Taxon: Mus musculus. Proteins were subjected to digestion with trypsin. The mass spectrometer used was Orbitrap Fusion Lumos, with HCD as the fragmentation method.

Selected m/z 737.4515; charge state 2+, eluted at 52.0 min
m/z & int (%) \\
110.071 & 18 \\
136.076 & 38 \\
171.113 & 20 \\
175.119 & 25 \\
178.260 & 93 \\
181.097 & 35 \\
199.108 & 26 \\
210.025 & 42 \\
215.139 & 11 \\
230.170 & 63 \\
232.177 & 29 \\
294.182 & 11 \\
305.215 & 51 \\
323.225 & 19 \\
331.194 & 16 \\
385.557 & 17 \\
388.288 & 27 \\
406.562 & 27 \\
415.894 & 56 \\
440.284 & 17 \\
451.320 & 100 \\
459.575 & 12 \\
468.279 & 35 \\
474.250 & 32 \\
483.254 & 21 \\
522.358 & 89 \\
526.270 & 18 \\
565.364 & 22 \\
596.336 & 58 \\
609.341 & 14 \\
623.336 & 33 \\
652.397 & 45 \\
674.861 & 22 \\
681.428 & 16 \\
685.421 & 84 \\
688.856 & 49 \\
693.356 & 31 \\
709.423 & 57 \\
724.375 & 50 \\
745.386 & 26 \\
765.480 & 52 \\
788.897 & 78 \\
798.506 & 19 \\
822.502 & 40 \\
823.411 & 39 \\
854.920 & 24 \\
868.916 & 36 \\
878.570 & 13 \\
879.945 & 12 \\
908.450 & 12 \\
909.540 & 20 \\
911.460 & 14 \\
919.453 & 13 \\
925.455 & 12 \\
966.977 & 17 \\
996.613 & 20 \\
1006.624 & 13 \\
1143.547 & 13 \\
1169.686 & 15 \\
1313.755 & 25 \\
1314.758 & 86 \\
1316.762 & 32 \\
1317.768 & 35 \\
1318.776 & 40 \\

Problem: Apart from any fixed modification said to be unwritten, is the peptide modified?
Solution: Yes. Modification list: a TMTpro tag on the N-terminus and a TMTpro tag on K7.

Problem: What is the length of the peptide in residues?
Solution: 7 residues in total.

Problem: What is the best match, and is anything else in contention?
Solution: [TMTpro]-YQILSNK[TMTpro] (0.98)

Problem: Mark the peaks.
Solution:
Y immonium	136.076
whole tag	305.215
a1	440.284
y1	451.320
b1	468.279
y2	565.364
b2	596.336
y3	652.397
a3	681.428
b3	709.423
y4	765.480
b4	822.502
y5	878.570
b5	909.540
y6	1006.624

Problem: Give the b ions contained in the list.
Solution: b1, b2, b3, b4 and b5.

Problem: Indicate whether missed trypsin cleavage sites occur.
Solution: Missed sites: 0.